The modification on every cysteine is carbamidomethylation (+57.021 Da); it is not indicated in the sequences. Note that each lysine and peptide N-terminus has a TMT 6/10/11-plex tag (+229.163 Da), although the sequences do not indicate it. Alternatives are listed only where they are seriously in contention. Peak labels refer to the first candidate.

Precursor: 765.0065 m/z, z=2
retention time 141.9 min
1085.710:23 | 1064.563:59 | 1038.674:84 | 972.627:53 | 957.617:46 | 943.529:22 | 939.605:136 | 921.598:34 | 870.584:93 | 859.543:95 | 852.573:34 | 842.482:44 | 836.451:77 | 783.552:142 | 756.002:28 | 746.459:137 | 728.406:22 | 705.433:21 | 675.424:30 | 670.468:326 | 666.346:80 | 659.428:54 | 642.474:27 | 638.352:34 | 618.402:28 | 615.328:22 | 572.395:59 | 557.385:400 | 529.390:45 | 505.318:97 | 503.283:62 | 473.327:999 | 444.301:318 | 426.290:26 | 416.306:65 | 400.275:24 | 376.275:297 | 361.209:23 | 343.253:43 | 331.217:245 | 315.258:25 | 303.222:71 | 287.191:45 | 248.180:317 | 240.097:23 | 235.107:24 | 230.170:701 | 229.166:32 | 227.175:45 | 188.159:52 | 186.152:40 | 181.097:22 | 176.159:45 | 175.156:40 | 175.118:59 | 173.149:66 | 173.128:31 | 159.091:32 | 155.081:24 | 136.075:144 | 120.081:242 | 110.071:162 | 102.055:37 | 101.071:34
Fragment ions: internal-LL at 227.175 | intact tag at 230.170 | a1 at 303.222 | b1 at 331.217 | y1 at 376.275 | a2 at 416.306 | b2-H2O at 426.290 | b2 at 444.301 | y2 at 473.327 | a3 at 529.390 | b3 at 557.385 | y3 at 572.395 | a4 at 642.474 | y4 at 659.428 | b4 at 670.468 | y5 at 746.459 | precursor-H2O++ at 756.002 | b5 at 783.552 | b6-H2O at 852.573 | y6 at 859.543 | b6 at 870.584 | b7-H2O at 939.605 | b7 at 957.617 | y7 at 972.627 | b8-H2O at 1038.674 | y8 at 1085.710
Peptide call: TLLLLSSVPK
Match confidence: very high, 99%
Could also be: nothing close
Chemical formula: C66[13C]8H131N13[15N]2O18 | Calculated mass: 1528.0006 Da | Matched intensity: 67% | Cleavages seen: 9 of 9 | Protein: Glucocorticoid receptor (Nr3c1, P06537) | Position in protein: 683-692 | Order not shown by the fragments: none

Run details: The sample was obtained from Mus musculus. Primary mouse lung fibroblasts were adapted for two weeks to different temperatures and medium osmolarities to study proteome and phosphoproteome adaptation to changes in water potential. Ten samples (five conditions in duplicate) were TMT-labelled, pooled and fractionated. Sample conditions: material: primary lung fibroblasts; tmt channels: control, hypoosmotic, hyperosmotic, low temperature, high temperature (duplicates) mixed in one run. The sample was digested using trypsin. Fragment spectra were generated by HCD and measured on Q Exactive.